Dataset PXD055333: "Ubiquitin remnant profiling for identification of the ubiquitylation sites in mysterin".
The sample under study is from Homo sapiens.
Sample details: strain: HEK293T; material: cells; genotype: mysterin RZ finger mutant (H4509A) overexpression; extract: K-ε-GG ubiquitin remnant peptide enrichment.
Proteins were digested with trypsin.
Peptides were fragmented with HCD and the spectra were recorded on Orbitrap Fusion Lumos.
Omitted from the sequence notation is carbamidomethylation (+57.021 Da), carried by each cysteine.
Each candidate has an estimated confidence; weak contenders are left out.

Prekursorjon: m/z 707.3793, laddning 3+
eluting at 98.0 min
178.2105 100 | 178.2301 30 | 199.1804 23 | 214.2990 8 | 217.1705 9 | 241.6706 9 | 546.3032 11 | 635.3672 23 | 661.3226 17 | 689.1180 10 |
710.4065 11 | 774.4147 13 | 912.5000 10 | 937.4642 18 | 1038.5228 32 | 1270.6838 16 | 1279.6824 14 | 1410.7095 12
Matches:
1) LILCPLMAAVTYIDEK[GG]R (0.99)
PTMs: a diglycine remnant of ubiquitin on K16 | Molecular formula: C94H158N24O27S2 | Calculated monoisotopic mass: 2119.1170 Da | Precursor error: -0.4 ppm | Intensity explained: 41% | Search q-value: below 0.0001 | From protein: Serine/threonine-protein kinase PLK1 (PLK1, P53350) | Protein's organism: Homo sapiens | Precursor neutral mass: 2119.116 Da | Order not fixed by the main ion series: L1-L6, A9-V10, E15-R17
Identified fragments:
199.1804  a2
546.3032  y3
661.3226  y4
774.4147  y5
912.5000  b8
937.4642  y6
1038.5228  y7
1279.6824  y10
1410.7095  y11